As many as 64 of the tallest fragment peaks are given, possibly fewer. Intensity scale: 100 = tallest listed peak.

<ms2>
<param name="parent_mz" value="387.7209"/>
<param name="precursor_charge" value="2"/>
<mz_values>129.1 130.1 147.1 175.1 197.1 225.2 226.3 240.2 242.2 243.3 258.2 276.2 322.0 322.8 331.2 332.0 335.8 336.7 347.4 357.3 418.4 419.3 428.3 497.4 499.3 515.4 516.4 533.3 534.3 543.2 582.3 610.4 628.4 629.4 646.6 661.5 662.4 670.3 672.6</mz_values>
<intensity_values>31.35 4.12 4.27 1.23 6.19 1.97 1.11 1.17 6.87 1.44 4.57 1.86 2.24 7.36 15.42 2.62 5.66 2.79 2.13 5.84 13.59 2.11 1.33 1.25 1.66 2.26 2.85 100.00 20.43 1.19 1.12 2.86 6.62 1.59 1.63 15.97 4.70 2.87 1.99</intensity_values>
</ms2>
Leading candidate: LKDAAEK [almost certain, 99%]
Mods: none | Calculated mass: 773.4283 Da | Bond coverage: 5 of 6 | Measured neutral mass: 773.427 Da
Peak labels: y_1-H2O = 129.1, y_1 = 147.1, b_2 = 242.2, y_6(2+) = 331.2, y_3 = 347.4, b_3 = 357.3, y_4 = 418.4, y_4 isotope = 419.3, y_5-H2O = 515.4, y_5 = 533.3, y_5 isotope = 534.3, b_6-H2O = 610.4, b_6 = 628.4, b_6 isotope = 629.4, y_6 = 661.5, y_6 isotope = 662.4

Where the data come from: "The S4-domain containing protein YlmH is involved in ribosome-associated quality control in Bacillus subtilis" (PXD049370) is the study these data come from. Species of origin: Bacillus subtilis subsp. subtilis str. 168. Recorded for this sample: strain: 168; material: cells; medium: LB; extract: anti-FLAG affinity pull-down, in-gel tryptic digest. Protein cleavage by trypsin. Recorded on Q Exactive Plus. Fragment masses are of low resolution, good to about 0.5 m/z.